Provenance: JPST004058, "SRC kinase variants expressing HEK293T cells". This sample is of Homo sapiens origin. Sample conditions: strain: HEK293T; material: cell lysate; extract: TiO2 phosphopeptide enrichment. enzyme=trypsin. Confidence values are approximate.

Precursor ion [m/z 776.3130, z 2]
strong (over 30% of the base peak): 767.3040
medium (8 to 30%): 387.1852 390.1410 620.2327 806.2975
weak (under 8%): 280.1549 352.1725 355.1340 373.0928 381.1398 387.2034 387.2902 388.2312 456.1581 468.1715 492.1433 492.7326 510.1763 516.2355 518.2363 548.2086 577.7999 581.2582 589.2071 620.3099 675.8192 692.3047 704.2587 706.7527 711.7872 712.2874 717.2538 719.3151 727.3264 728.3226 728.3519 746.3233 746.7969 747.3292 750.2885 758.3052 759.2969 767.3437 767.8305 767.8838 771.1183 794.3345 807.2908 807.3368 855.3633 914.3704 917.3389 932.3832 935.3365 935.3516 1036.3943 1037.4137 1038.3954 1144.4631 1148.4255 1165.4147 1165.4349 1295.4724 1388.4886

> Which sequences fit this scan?
EKEETEGETEY(ph)K
Confidence in the match: 0.99

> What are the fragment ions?
b3: 387.1852
y2: 390.1410
y7^2+: 468.1715
y8-NH3^2+: 510.1763
b4: 516.2355
y4: 620.2327
y11^2+: 711.7872
y11^2+ 13C: 712.2874
precursor-H3PO4^2+: 727.3264
b6-H2O: 728.3226
b6: 746.3233
precursor-H2O^2+: 767.3040
y6: 806.2975
b8-H2O: 914.3704
y7-H2O: 917.3389
b8: 932.3832
y7: 935.3365
y8: 1036.3943
b10-H2O: 1144.4631
y9-NH3: 1148.4255
y9: 1165.4349
b11-NH3: 1388.4886

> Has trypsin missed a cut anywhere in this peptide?
1 altogether: after K2.

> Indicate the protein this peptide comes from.
Corepressor interacting with RBPJ 1 (CIR1, Q86X95), residues 84 to 95.

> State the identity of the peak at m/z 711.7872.
The identity of the m/z 711.7872 peak is y11^2+: the last 11 residues (KEETEGETEYK), charge 2+.